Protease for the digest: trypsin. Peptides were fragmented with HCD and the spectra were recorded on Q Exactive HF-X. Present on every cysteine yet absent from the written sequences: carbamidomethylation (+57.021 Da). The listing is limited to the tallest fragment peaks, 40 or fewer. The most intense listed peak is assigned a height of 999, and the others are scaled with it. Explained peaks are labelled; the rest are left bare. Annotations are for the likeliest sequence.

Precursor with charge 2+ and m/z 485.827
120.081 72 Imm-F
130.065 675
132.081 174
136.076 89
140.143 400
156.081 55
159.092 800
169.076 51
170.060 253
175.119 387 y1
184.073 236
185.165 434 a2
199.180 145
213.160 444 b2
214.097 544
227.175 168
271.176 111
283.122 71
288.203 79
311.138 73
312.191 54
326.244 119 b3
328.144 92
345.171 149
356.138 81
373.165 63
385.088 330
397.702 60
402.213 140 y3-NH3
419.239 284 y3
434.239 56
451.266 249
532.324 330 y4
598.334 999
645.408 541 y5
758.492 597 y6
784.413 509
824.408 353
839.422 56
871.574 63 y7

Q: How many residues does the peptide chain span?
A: Residue count: 8.

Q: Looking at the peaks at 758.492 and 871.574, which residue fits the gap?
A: The gap comes to 113.082. The residue that fits is leucine or isoleucine (L/I), residue mass 113.084.

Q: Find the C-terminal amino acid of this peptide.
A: That is arginine (R).

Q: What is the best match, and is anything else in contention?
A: VLILLPFR, secure, 99%

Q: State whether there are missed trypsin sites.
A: Missed cleavages: none.